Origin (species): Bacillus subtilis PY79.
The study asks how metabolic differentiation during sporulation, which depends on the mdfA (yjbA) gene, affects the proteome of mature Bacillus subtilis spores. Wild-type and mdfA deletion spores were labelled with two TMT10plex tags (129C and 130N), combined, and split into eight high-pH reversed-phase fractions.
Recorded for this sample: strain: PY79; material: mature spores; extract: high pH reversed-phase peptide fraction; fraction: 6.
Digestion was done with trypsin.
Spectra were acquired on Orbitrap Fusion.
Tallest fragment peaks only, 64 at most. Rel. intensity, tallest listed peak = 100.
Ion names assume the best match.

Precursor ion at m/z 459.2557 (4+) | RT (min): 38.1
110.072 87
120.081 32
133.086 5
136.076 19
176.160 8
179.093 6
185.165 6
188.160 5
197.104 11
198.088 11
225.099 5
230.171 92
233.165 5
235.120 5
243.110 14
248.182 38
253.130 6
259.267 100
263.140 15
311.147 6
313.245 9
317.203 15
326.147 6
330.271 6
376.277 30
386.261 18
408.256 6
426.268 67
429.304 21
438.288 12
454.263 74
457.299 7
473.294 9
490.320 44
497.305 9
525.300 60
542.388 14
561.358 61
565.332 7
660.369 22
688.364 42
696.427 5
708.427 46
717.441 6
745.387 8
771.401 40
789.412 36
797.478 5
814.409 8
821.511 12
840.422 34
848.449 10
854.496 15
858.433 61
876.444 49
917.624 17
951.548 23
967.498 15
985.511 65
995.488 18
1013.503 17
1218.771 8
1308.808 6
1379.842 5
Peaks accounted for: 110.072 immonium H, 120.081 immonium F, 136.076 immonium Y, 197.104 int SH-CO, 225.099 int SH, 230.171 tag ion, 317.203 b1, 326.147 int TSH, 376.277 y1, 426.268 a2, 454.263 b2, 473.294 y2-NH3, 490.320 y2, 497.305 a3, 525.300 b3, 561.358 y3, 660.369 a4, 688.364 b4, 708.427 y4, 771.401 b5-H2O, 789.412 b5, 821.511 y5, 848.449 a6, 858.433 b6-H2O, 876.444 b6, 985.511 a7, 995.488 b7-H2O, 1013.503 b7
Rank 1: [TMT6plex]-SHAYTSHLFANK[TMT6plex]
Certainty: very high
Elemental formula: C78[13C]8H130N20[15N]2O22 | Monoisotopic mass: 1832.9939 Da | Mass error: -0.1 ppm | Bonds covered: 11 of 11 | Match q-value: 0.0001 | Protein's organism: Bacillus subtilis | Order not fixed by the main ion series: none